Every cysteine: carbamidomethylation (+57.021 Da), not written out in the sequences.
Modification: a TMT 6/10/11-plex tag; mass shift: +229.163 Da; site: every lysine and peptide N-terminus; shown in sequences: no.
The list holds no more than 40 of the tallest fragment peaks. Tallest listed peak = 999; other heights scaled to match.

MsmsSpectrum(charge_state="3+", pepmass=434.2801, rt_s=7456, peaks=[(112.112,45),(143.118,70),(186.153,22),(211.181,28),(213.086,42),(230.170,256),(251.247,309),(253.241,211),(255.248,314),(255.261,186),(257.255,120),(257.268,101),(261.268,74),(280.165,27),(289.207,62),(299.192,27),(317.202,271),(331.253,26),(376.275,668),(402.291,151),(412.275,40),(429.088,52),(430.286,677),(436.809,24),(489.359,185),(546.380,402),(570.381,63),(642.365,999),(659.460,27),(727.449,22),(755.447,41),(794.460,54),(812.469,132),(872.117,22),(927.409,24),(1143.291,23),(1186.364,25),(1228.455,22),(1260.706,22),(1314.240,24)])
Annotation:
376.28: y1 +K
489.36: y2 +L
546.38: y3 +G
659.46: y4 +L
317.20: b1 +S
430.29: b2 +L
642.37: b4 +PD
755.45: b5 +L
812.47: b6 +G
412.28: b2-H2O
794.46: b6-H2O
289.21: a1
402.29: a2
727.45: a5
213.09: internal-PD
230.17: cleaved tag
Ranking:
1. SLPDLGLK 99%
Precursor mass error: +1.3 ppm; Intensity explained: 68%; Bonds covered: 6 of 7; Stretches of unproven order: P3-D4

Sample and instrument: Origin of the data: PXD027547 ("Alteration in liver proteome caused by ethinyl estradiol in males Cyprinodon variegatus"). Organism: Cyprinodon variegatus. Recorded for this sample: run type: fraction series; material: liver; sex: male; TMT mix: 5 ethinyl estradiol 100 ng/L pools and 5 solvent control (DMSO) pools; time: 7 days exposure. Proteins were subjected to digestion with trypsin. Measured on LTQ Orbitrap Elite.